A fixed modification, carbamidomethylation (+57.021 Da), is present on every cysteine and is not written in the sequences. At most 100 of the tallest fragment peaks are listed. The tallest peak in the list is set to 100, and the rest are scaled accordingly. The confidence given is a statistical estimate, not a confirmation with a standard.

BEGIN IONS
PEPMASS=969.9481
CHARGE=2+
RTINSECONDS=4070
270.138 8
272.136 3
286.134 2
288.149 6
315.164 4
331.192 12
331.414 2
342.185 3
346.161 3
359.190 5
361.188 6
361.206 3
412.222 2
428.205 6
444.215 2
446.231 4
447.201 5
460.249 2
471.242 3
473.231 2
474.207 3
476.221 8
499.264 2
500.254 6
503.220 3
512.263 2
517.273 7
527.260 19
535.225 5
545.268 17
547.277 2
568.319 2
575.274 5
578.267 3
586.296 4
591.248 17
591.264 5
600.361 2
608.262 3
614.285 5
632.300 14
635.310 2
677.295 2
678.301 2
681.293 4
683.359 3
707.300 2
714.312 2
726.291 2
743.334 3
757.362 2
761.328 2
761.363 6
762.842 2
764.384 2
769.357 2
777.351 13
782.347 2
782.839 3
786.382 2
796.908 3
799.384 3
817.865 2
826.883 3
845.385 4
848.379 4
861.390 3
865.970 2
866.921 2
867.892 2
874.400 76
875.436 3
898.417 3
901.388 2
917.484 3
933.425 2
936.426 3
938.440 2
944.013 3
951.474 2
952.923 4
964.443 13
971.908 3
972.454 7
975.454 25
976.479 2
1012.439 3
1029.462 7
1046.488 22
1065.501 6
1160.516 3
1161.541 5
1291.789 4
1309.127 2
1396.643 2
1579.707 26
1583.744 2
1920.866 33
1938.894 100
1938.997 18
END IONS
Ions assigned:
476.22 → y3
591.25 → y4
777.35 → y6
874.40 → y7
975.45 → y8
1046.49 → y9
1160.52 → y10
288.15 → b3
359.19 → b4
545.27 → b5
632.30 → b6
964.44 → b9
1065.50 → b10
1029.46 → y9-NH3
782.35 → y13-NH3²⁺
817.87 → y14-NH3²⁺
866.92 → y15-H2O²⁺
527.26 → b5-H2O
614.29 → b6-H2O
761.36 → b7-H2O
517.27 → a5
1938.89 → precursor
535.23 → internal WSFN
Suggested sequence: TSVAWSFNATPSVDDWR
How sure: almost certain
PTMs: none; Formula: C87H123N23O28; Monoisotopic mass: 1937.8908 Da; Matched intensity: 55%; Precursor neutral mass: 1937.882 Da

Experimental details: The protease used was trypsin.